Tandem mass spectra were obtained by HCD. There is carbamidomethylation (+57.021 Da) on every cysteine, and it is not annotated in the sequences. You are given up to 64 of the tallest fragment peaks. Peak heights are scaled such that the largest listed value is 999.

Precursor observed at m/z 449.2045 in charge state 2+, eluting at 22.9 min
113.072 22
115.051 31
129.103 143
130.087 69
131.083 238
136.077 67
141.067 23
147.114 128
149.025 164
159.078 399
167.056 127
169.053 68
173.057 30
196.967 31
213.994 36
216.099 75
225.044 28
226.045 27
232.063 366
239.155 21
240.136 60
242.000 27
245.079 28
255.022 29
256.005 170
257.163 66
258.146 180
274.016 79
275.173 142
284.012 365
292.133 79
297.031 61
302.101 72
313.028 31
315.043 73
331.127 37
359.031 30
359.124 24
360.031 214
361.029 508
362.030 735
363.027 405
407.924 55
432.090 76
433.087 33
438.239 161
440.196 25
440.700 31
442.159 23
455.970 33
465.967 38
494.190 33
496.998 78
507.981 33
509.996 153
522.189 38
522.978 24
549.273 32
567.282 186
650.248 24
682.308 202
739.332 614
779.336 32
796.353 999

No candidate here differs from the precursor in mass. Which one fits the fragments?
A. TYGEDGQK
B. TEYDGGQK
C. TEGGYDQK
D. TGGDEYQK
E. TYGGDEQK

D
Looking at matched b and y ions, we get 3 for A, 3 for B, 3 for C, 10 for D and 4 for E.

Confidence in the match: confident
What each peak is: y1 = 147.114, y2 = 275.173, y3 = 438.239, y4 = 567.282, y5 = 682.308, y6 = 739.332, y7 = 796.353, b2 = 159.078, b3 = 216.099, b4 = 331.127, y1-H2O = 129.103, y1-NH3 = 130.087, y2-H2O = 257.163, y2-NH3 = 258.146, y4-H2O = 549.273, b2-H2O = 141.067, b5-H2O = 442.159, a2 = 131.083, precursor-H2O++ = 440.196, internal-GG = 115.051, internal-GD = 173.057, internal-DE = 245.079, internal-YQ = 292.133, internal-GDE = 302.101, internal-GGDE = 359.124, imm. Y = 136.077